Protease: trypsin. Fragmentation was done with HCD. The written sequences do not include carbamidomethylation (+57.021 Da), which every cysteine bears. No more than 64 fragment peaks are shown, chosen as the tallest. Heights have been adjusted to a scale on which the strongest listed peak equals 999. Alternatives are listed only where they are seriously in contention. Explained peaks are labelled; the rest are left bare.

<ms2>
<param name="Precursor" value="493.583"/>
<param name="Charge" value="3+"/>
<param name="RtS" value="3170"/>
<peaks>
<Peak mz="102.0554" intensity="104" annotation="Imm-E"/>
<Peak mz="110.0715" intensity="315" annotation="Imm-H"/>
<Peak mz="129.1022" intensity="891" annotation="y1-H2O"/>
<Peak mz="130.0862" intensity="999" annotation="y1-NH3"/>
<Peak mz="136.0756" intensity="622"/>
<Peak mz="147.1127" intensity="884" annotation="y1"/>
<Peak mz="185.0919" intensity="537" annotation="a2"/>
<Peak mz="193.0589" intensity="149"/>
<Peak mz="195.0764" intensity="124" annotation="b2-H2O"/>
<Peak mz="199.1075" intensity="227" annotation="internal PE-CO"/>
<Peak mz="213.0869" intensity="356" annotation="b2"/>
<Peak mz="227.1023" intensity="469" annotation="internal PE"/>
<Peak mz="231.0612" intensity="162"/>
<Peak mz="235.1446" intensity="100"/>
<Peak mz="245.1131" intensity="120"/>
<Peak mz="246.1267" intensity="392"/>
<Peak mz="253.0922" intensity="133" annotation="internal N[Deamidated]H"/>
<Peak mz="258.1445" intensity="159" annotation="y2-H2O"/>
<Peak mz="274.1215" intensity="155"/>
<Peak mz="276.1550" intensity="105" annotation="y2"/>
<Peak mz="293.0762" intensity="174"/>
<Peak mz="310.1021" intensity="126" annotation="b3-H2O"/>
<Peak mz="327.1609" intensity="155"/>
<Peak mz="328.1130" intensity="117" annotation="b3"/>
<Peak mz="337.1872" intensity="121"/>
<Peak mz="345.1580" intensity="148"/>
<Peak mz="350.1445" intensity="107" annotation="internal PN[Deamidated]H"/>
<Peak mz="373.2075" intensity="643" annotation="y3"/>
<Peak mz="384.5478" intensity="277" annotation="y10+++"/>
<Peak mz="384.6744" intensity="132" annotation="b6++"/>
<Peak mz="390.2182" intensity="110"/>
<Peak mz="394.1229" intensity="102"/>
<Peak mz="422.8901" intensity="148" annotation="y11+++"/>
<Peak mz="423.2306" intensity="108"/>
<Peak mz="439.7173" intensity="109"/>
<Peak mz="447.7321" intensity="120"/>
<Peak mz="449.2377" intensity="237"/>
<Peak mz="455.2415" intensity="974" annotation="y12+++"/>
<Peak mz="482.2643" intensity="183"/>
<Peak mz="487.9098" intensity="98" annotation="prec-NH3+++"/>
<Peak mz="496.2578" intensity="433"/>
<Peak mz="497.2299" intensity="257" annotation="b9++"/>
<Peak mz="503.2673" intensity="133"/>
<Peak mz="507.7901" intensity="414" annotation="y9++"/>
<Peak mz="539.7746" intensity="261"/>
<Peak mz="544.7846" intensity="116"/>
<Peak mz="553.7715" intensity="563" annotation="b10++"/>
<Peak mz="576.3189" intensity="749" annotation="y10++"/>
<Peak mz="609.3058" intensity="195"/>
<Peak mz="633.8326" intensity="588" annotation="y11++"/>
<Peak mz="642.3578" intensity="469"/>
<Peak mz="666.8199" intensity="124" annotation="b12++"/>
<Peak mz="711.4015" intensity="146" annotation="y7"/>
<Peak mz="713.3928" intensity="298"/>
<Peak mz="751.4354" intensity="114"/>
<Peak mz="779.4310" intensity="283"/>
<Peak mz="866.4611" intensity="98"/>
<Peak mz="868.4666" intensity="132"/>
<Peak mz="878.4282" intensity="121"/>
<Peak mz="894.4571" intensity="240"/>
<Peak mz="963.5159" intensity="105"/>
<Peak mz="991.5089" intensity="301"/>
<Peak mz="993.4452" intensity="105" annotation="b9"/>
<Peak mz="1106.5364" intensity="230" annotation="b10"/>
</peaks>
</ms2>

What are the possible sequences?
DPN[Deamidated]HFRPAGLPEK (almost certain)